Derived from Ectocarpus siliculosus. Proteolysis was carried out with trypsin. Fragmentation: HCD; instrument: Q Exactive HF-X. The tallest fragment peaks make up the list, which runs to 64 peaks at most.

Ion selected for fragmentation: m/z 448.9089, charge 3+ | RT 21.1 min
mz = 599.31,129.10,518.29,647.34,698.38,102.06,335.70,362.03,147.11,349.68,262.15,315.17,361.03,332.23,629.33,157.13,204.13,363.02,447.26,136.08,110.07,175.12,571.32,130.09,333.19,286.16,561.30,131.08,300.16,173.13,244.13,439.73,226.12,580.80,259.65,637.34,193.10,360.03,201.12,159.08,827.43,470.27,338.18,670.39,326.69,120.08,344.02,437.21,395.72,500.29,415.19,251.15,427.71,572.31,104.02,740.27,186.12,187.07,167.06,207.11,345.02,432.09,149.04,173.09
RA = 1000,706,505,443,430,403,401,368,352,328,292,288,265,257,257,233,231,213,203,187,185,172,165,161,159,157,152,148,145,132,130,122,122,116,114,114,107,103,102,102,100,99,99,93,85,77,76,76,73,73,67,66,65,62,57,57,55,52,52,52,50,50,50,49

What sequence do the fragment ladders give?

Precursor m/z 448.9089, charge 3+, neutral mass 1343.705 Da.

y ladder, starting at 19.018 for water plus a proton, read from the C-terminus:
y1 147.11: +128.09 = K
y2 204.13: +57.02 = G
y3 332.23: +128.10 = K
y4 447.26: +115.03 = D
y5 518.29: +71.03 = A
y6 647.34: +129.05 = E
Taking the last y ion from MH+ leaves 697.37 = a gap, not read here

b ladder from the N-terminus, baseline proton = 1.007:
b(n) 470.27: +469.26 = a gap, not read here
b(n) 599.31: +129.04 = E
b(n) 698.38: +99.07 = V
b(n) 827.43: +129.05 = E

Partial sequence: [gap 469.26]EVEADKGK.

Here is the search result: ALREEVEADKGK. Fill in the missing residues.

ALRE weighs 469.265, for the gap of 469.26.
The peptide's calculated mass is 1343.704 Da.

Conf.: secure
Assigned peaks: 599.31: b5+ | 129.10: y1-H2O+ | 518.29: y5+ | 647.34: y6+ | 698.38: b6+ | 102.06: E immonium | 147.11: y1+ | 315.17: y6-H2O++ | 332.23: y3+ | 629.33: y6-H2O+ | 157.13: a2+ | 204.13: y2+ | 447.26: y4+ | 571.32: a5+ | 130.09: y1-NH3+ | 300.16: b5++ | 244.13: DK internal | 580.80: y10++ | 259.65: y5++ | 637.34: y11++ | 159.08: AD-CO internal | 827.43: b7+ | 470.27: b4+ | 670.39: a6+ | 500.29: y5-H2O+ | 415.19: REE internal | 186.12: y2-H2O+ | 187.07: AD internal